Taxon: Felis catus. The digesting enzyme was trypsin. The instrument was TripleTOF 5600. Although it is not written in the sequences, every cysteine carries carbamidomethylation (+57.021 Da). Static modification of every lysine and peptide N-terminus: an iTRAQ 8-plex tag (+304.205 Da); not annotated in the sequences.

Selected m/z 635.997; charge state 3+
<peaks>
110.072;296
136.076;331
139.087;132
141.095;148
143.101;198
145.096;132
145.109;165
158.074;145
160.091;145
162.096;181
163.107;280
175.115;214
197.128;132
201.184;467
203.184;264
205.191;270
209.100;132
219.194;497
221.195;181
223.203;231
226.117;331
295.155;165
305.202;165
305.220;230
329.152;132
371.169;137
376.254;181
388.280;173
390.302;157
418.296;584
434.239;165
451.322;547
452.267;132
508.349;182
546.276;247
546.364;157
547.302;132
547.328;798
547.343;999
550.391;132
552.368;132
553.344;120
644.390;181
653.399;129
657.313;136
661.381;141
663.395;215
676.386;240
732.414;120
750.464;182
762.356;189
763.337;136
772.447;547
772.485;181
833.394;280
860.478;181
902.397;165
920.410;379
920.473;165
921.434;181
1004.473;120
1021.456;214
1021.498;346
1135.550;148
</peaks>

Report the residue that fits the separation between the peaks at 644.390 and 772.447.
The peaks are 128.057 apart, matching glutamine (Q) with residue mass 128.059.

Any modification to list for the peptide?
The answer is no.

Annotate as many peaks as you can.
y4 (546.276); y6 +SE (762.356); y7 +A (833.394); y8 +S (920.410); y9 +T (1021.456); b1 +L (418.296); b2 +E (547.343); b3 +P (644.390); b4 +Q (772.447); y2-NH3 (295.155); y5-H2O (657.313); y8-H2O (902.397); a1 (390.302); imm. H (110.072); imm. Y (136.076)

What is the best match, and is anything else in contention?
LEPQITSASEYAHR
P(correct): 99%

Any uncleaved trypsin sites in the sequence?
No, none.